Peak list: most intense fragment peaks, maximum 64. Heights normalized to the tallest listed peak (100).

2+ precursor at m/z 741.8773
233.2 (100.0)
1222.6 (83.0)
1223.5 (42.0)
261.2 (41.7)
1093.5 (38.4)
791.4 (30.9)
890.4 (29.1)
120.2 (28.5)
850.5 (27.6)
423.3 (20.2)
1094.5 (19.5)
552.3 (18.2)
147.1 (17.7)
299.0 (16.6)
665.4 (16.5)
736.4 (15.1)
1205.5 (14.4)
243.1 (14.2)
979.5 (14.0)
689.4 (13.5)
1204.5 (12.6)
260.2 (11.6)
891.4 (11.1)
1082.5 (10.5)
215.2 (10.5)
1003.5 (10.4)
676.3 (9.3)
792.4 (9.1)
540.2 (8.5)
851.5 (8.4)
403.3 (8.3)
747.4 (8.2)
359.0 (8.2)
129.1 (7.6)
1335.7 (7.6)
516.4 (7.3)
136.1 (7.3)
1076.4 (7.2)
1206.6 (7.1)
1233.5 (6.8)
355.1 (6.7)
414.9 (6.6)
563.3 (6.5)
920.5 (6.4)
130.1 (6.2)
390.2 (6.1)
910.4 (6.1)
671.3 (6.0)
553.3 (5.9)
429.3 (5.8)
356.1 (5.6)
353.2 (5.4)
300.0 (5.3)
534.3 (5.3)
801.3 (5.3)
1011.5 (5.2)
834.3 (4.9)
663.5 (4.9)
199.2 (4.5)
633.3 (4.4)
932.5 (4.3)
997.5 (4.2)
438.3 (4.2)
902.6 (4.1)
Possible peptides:
- FLENENALEYLK (confidence 99%)
Elemental formula: C68H103N15O22
Theoretical neutral mass: 1481.7402 Da
Error: -0.1 ppm
Explained intensity: 59%
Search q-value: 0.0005
Neutral mass: 1481.740 Da
Order not fixed by the main ion series: none
Peak assignments: 129.1 -> y(1)-H2O, 136.1 -> imm(Y), 147.1 -> y(1), 233.2 -> a(2), 243.1 -> b(2)-H2O or y(2)-NH3, 260.2 -> y(2), 261.2 -> b(2), 390.2 -> b(3), 423.3 -> y(3), 534.3 -> y(4)-H2O, 552.3 -> y(4), 553.3 -> y(4) isotope, 633.3 -> b(5), 665.4 -> y(5), 736.4 -> y(6), 747.4 -> b(6), 801.3 -> b(7)-NH3, 850.5 -> y(7), 851.5 -> y(7) isotope, 979.5 -> y(8), 1076.4 -> y(9)-NH3, 1093.5 -> y(9), 1094.5 -> y(9) isotope, 1204.5 -> y(10)-H2O, 1205.5 -> b(10)-H2O or y(10)-NH3, 1222.6 -> y(10), 1335.7 -> y(11)

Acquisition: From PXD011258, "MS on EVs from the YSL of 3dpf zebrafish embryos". The sample was sourced from Danio rerio. Sample conditions: material: extracellular vesicles. The peptides come from proteins digested with trypsin. Measured on LTQ Orbitrap (HCD). Expect fragment mass errors of up to 0.5 m/z.